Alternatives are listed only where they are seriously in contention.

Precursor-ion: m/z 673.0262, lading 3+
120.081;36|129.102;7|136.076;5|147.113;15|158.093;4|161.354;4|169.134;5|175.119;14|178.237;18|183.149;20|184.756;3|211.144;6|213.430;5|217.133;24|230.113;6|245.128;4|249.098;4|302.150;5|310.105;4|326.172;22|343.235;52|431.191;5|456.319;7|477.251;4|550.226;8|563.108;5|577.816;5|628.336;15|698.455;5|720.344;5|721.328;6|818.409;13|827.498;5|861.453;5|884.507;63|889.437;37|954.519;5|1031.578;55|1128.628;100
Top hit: NFKEELGAPFGEELLPVK 99%
Modifications: none | Error: -0.0 ppm | Explained intensity: 76% | Bonds covered: 9 of 17 | Protein's organism: Trichoplusia ni | Observed mass: 2016.057 Da
Assigned peaks: 120.081 is F immonium; 129.102 is y1-H2O; 147.113 is y1; 183.149 is internal-LP-CO; 211.144 is internal-LP; 217.133 is internal-PF-CO; 245.128 is internal-PF; 302.150 is internal-PFG; 343.235 is y3; 431.191 is internal-PFGE; 456.319 is y4; 698.455 is y6; 818.409 is b7; 827.498 is y7; 861.453 is a8; 884.507 is y8; 889.437 is b8; 1031.578 is y9; 1128.628 is y10

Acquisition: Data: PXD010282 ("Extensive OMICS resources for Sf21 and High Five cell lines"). Species in the dataset: Spodoptera frugiperda and Trichoplusia ni. The digest was prepared with trypsin. Note that fragments of known charge are reported as if singly charged.